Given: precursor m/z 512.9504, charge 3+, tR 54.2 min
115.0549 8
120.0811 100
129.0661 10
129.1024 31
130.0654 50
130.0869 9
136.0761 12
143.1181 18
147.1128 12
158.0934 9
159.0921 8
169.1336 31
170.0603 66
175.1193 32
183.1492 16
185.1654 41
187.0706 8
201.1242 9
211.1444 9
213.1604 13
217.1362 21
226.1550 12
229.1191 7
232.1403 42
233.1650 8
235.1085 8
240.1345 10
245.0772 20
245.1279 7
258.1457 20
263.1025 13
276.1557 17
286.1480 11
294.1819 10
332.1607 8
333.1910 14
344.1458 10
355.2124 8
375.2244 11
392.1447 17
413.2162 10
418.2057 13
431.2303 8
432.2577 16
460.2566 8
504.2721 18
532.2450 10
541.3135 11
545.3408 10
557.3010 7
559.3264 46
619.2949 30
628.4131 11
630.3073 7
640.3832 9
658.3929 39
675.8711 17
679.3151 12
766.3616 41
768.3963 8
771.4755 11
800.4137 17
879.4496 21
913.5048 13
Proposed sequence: KPFSVVLFDEVEK (almost certain)
PTMs: none | Elemental formula: C73H113N15O21 | Calculated monoisotopic mass: 1535.8235 Da | Precursor mass error: +3.8 ppm | Explained intensity: 44% | Bonds covered: 10 of 12 | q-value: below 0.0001 | Organism: Streptomyces peucetius
Assignments:
115.0549 8 unknown
120.0811 100 immonium F
129.0661 10 unknown
129.1024 31 y1-H2O
130.0654 50 unknown
130.0869 9 y1-NH3
136.0761 12 unknown
143.1181 18 unknown
147.1128 12 y1
158.0934 9 unknown
159.0921 8 unknown
169.1336 31 unknown
170.0603 66 unknown
175.1193 32 unknown
183.1492 16 unknown
185.1654 41 unknown
187.0706 8 unknown
201.1242 9 unknown
211.1444 9 unknown
213.1604 13 unknown
217.1362 21 unknown
226.1550 12 b2
229.1191 7 unknown
232.1403 42 unknown
233.1650 8 unknown
235.1085 8 unknown
240.1345 10 unknown
245.0772 20 unknown
245.1279 7 unknown
258.1457 20 y2-H2O
263.1025 13 unknown
276.1557 17 y2
286.1480 11 unknown
294.1819 10 unknown
332.1607 8 PFS internal
333.1910 14 unknown
344.1458 10 DEV internal
355.2124 8 b3-H2O
375.2244 11 y3
392.1447 17 FDE internal
413.2162 10 unknown
418.2057 13 unknown
431.2303 8 PFSV internal
432.2577 16 a4
460.2566 8 b4
504.2721 18 y4
532.2450 10 unknown
541.3135 11 b5-H2O
545.3408 10 unknown
557.3010 7 unknown
559.3264 46 b5
619.2949 30 y5
628.4131 11 unknown
630.3073 7 unknown
640.3832 9 b6-H2O
658.3929 39 b6
675.8711 17 unknown
679.3151 12 unknown
766.3616 41 y6
768.3963 8 unknown
771.4755 11 b7
800.4137 17 unknown
879.4496 21 y7
913.5048 13 unknown

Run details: The sample is from Streptomyces peucetius subsp. caesius. The peptides come from proteins digested with trypsin. Fragmentation was carried out by HCD, with Q Exactive HF as the instrument.